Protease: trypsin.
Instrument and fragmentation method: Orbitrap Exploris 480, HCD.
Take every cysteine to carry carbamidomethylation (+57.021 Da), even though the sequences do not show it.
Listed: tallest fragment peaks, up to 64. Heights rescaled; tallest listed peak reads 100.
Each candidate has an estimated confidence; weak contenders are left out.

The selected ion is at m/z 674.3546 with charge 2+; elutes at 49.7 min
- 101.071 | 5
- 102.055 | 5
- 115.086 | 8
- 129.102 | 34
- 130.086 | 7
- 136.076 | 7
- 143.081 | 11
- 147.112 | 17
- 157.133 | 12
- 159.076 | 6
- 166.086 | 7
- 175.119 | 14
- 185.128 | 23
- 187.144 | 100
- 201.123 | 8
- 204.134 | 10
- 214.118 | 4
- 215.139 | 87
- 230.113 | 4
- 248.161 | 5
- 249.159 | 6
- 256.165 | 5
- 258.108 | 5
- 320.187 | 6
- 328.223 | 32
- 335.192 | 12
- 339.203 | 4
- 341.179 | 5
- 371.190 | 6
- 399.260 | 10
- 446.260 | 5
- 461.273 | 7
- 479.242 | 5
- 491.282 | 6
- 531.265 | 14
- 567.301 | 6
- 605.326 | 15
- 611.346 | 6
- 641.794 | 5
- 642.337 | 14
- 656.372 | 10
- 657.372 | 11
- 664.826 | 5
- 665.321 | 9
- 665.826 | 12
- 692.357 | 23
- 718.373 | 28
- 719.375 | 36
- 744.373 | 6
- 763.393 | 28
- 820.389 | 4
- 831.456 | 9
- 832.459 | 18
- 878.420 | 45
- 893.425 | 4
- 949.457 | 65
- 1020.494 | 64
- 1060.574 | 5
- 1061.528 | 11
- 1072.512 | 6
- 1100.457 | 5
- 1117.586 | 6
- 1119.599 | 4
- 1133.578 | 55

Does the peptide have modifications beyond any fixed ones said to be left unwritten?
None.

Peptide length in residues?
14 residues long.

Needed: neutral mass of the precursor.
The neutral mass is 1346.695 Da, from (m/z − 1.00728) × 2.

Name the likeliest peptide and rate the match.
TILAADASGNVSTK (fairly high)

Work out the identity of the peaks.
147.112 -> y(1) +K | 248.161 -> y(2) +T | 335.192 -> y(3) +S | 605.326 -> y(6) +GNV | 692.357 -> y(7) +S | 763.393 -> y(8) +A | 878.420 -> y(9) +D | 949.457 -> y(10) +A | 1020.494 -> y(11) +A | 1133.578 -> y(12) +L | 215.139 -> b(2) +TI | 328.223 -> b(3) +L | 399.260 -> b(4) +A | 129.102 -> y(1)-H2O | 130.086 -> y(1)-NH3 | 187.144 -> a(2) | 115.086 -> int(AA-CO) | 143.081 -> int(AA) | 157.133 -> int(LA-CO) | 159.076 -> int(AS) | 185.128 -> int(LA) | 214.118 -> int(NV) | 256.165 -> int(LAA) | 258.108 -> int(AAD) | 371.190 -> int(LAAD)